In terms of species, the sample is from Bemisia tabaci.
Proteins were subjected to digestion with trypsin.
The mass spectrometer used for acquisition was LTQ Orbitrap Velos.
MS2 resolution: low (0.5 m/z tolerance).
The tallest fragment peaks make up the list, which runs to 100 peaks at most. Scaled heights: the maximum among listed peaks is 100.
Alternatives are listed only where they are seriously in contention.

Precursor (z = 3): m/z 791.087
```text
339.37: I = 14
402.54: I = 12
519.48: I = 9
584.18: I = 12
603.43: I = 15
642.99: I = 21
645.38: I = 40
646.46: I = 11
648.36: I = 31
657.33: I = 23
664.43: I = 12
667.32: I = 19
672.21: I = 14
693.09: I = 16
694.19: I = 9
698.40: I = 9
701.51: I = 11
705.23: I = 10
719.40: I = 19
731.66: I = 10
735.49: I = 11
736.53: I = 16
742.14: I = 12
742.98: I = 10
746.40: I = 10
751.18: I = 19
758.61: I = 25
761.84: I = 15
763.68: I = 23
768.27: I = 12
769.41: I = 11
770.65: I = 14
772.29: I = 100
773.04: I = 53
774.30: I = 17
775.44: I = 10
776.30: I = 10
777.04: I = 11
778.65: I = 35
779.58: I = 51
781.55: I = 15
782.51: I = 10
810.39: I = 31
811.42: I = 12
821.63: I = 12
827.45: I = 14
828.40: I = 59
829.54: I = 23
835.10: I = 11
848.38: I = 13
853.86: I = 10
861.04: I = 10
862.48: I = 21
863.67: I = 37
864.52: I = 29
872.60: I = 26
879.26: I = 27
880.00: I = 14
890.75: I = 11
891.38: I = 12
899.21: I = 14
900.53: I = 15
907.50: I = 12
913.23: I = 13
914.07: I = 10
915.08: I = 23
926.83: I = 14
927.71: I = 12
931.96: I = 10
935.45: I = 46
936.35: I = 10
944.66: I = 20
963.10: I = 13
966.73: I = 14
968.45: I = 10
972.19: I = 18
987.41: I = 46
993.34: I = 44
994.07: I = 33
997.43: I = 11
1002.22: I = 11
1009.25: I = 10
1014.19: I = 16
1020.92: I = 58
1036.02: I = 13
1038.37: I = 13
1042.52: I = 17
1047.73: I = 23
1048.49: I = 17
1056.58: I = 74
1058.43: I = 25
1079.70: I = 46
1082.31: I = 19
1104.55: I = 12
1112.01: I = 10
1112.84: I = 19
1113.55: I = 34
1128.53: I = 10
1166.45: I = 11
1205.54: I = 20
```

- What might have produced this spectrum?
  QLLESSGLPIQFADNLDQAALK, 0.99

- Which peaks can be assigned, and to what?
  645.38 is y6; 758.61 is y7; 872.60 is y8; 987.41 is y9; 1058.43 is y10; 1205.54 is y11; 603.43 is y11++; 667.32 is y12++; 772.29 is y14++; 944.66 is y18++; 1009.25 is y19++; 828.40 is b8; 657.33 is b12++; 693.09 is b13++; 1020.92 is b19++; 1056.58 is b20++; 1113.55 is b21++; 810.39 is b8-H2O; 907.50 is b9-H2O; 648.36 is b12-H2O++; 646.46 is y6 iso1; 811.42 is b8-H2O iso1; 829.54 is b8 iso1

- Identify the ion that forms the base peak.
  The signal at m/z 772.29 is annotated y14++: the last 14 residues (PIQFADNLDQAALK), charge 2+.

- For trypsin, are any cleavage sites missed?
  Zero.